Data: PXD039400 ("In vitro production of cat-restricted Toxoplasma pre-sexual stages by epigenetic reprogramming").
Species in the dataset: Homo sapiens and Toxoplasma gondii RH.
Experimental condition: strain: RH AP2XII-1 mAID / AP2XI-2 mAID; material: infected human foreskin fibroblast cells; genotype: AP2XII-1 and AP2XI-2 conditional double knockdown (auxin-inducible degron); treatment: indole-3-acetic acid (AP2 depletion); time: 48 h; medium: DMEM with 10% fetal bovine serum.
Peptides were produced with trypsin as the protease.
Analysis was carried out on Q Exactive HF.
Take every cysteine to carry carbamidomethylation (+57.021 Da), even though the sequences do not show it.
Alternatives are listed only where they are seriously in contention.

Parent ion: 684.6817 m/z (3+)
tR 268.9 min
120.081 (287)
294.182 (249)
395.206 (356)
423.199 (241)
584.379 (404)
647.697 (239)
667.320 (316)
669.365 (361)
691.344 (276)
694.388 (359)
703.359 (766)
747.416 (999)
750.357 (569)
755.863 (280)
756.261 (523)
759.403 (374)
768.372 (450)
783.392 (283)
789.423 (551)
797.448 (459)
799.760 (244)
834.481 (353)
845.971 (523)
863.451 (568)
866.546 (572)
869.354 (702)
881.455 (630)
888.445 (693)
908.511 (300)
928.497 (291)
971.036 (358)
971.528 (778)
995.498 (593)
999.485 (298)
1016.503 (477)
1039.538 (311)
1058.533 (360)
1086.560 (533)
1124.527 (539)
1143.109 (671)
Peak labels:
294.18,y2 +FK
669.37,y5 +DFL
797.45,y6 +K
928.50,y7 +M
423.20,b4
667.32,b6 +PF
768.37,b7 +T
881.46,b8 +L
995.50,b9 +N
1124.53,b10 +E
1039.54,y8-H2O
750.36,b7-H2O
863.45,b8-H2O
395.21,a4
120.08,Imm-F
Peptide call: GLDHPFTLNEMKDFLFK
P(correct): 99%
Modifications: none
Formula: C96H142N22O26S
Monoisotopic mass: 2051.0186 Da
Precursor error: +2.3 ppm
Matched intensity: 34%
Cleavages seen: 9 of 16
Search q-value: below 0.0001
Protein match: Putative transmembrane protein (BN1205_083770, B9QE60)
Position in protein: 160-176
Observed mass: 2051.023 Da